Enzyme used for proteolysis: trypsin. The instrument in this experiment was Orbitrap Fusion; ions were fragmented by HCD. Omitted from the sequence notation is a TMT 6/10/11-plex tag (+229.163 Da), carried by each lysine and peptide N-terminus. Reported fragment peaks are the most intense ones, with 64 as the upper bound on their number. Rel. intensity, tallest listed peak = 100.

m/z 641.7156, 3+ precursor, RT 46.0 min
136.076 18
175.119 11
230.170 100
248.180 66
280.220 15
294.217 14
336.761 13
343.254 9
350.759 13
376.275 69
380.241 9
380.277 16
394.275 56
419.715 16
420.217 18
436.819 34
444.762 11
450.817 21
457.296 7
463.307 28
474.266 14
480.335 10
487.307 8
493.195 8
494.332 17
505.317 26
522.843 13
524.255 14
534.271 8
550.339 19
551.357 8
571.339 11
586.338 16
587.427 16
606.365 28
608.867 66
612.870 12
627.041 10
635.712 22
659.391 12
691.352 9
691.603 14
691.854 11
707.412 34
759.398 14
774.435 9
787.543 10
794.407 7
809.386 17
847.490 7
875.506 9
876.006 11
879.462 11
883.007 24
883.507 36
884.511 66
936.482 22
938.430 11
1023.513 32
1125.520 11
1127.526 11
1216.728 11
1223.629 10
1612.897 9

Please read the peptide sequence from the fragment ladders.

Precursor at m/z 641.7156 and 3+, hence neutral mass 1922.125 Da.

y fragments, read from the C-terminus, starting with one water and one proton (19.018):
y1 376.275: +357.257 = K(+229.16)
y2 505.317: +129.042 = E
y3 606.365: +101.048 = T
y4 707.412: +101.047 = T
y6 879.462: +172.050 = perhaps D + G (order unknown)
y7 936.482: +57.020 = G
y8 1023.513: +87.031 = S
y10 1223.629: +200.116 = perhaps L/I + S, or T + V (order unknown)
Subtract the last y ion from the whole peptide (MH+): 699.50 = perhaps K(+229.16) + L/I, after taking off the terminal +229.16 (order unknown)

b series | from N-terminus | start H+ (1.007):
b1 587.427: +586.420 = K(+229.16) with the terminal +229.16
b3 787.543: +200.116 = perhaps L/I + S, or T + V (order unknown)
b? 1216.728: +429.185 = an unassigned stretch

The complement of y 1223.629 lies 113.08 from b 587.427: L/I
The complement of y 1223.629 lies 87.03 from b 787.543: S
The complement of y 1023.513 lies 113.08 from b 787.543: L/I

Sequence with mass gaps: KLSLSG<172.050>TTEK. L stands for leucine or isoleucine, which have the same mass.

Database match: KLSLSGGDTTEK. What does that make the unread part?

172.050 Da is GD, whose residues add up to 172.048.
The peptide's calculated mass is 1922.129 Da.

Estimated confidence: almost certain, 99%
Labelled peaks:
ion	m/z
whole tag	230.170
b1++	294.217
b2++	350.759
y1+	376.275
b3++	394.275
b4++	450.817
y2-H2O+	487.307
b5++	494.332
y2+	505.317
b6++	522.843
b7++	551.357
b1+	587.427
y3+	606.365
b8++	608.867
p-H2O+++	635.712
b9++	659.391
y4+	707.412
b11++	774.435
b3+	787.543
y6+	879.462
y7+	936.482
y8+	1023.513
b8+	1216.728
y10+	1223.629